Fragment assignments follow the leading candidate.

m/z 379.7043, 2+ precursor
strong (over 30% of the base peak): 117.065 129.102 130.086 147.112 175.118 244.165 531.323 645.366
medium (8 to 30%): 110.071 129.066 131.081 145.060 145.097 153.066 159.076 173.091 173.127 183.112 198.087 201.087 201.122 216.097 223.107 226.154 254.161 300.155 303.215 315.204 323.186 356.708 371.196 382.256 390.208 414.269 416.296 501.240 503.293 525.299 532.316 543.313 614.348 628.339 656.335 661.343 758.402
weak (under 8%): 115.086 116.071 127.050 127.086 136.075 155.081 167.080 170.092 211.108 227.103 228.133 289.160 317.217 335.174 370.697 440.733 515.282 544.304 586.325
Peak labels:
147.11  y1
244.17  y2
315.20  y3
414.27  y4
543.31  y5
614.35  y6
145.06  b2
216.10  b3
129.10  y1-H2O
130.09  y1-NH3
226.15  y2-H2O
525.30  y5-H2O
127.05  b2-H2O
198.09  b3-H2O
117.07  a2
370.70  parent-H2O++
758.40  parent
300.16  internal AEV
Possible peptides:
#1 GSAEVAPK, probability 0.99
PTMs: none
Precursor mass error: -3.9 ppm
Backbone bonds with an ion: 6 of 7
Residues the ladder does not order: G1-S2

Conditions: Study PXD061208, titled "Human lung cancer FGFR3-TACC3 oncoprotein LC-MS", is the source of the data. The sample was sourced from Homo sapiens. Sample details: strain: A549; material: cell lysate immunoprecipitate; genotype: FGFR3 overexpression; extract: anti-FLAG immunoprecipitation. The protease here was trypsin. Tandem mass spectra were obtained on Orbitrap Exploris 480 by means of HCD fragmentation.